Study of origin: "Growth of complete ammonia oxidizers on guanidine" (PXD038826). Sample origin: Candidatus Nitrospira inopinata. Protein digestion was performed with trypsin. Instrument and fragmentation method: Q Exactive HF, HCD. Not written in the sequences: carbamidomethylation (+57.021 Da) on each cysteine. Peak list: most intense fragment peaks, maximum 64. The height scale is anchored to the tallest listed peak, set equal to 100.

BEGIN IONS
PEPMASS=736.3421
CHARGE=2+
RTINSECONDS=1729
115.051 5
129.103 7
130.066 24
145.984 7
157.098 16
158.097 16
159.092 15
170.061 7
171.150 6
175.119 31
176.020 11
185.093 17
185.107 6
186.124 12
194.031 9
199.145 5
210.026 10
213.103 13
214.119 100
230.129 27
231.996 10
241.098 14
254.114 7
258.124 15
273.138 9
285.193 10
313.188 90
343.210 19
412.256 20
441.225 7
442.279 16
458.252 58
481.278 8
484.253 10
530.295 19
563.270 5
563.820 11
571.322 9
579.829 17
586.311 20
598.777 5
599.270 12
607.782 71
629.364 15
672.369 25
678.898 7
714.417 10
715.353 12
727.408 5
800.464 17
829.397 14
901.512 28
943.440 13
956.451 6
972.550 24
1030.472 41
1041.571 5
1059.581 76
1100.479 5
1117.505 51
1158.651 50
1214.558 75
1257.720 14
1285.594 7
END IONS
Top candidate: WAPSSNNEQPWR
Confidence in the match: 0.99
Modifications: none
Molecular formula: C65H90N20O20
Error: +3.8 ppm
Explained intensity: 37%
Bond coverage: 10 of 11
Source protein: Nitroreductase (NITINOP_0163, A0A0S4KL71)
Interpreted peaks:
  159.09 immonium W
  175.12 y1
  230.13 a2
  258.12 b2
  441.23 y3-NH3
  458.25 y3
  586.31 y4
  598.78 y10-H2O(2+)
  599.27 y10-NH3(2+)
  607.78 y10(2+)
  715.35 y5
  829.40 y6
  943.44 y7
  1030.47 y8
  1100.48 y9-NH3
  1117.51 y9
  1214.56 y10
  1285.59 y11